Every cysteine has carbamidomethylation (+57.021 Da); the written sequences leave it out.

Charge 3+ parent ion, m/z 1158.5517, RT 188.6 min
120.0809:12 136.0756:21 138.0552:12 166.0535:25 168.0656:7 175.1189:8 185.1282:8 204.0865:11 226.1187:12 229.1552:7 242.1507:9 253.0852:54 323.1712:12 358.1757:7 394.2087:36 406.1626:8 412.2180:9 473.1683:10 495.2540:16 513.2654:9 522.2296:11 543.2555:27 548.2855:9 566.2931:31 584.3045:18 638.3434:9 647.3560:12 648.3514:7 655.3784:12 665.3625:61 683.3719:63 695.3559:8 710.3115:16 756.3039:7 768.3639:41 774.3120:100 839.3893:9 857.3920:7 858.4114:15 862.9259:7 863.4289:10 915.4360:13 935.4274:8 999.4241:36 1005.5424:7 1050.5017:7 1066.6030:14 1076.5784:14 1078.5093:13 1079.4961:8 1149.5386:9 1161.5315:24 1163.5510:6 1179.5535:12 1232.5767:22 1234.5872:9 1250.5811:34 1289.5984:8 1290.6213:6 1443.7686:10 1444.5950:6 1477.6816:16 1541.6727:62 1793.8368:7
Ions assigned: y1 +M(ox) at 166.0535, y2 +S at 253.0852, y4 +GY at 473.1683, y7 +PGF at 774.3120, y9 +PQ at 999.4241, y14 at 1541.6727, b6 at 513.2654, b7 +A at 584.3045, b8 +V at 683.3719, b11 +PPQ at 1005.5424, b12 +A at 1076.5784, y7-CH4SO at 710.3115, y7-H2O at 756.3039, y9-CH4SO at 935.4274, y14-CH4SO at 1477.6816, b6-H2O at 495.2540, b7-H2O at 566.2931, b8-H2O at 665.3625, a8 at 655.3784, internal-PQ at 226.1187, internal-PPQ at 323.1712, internal-PPY at 358.1757, internal-PPQA at 394.2087, internal-PPYGQ at 543.2555, imm. F at 120.0809, imm. Y at 136.0756
Match: TAGPSVAVPPQAPFGYGYTAPPYGQPQPGFGYSM(ox) - fairly confident, 90%
PTMs: oxidation on M34
Elemental formula: C162H225N37O47S
Error: +7.4 ppm
Share of listed intensity explained: 62%
Cleavages seen: 11 of 33
Protein: Clathrin heavy chain 1 (CLTC, Q00610)
Protein positions: 1642-1675
Taxon: Homo sapiens
Measured neutral mass: 3472.633 Da
Residues the ladder does not order: T1-V6, P9-Q11, P13-A20, P21-Q25, P26-Q27, P28-F30, G31-Y32

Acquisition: This one is from Homo sapiens. Fragment ions were generated by HCD.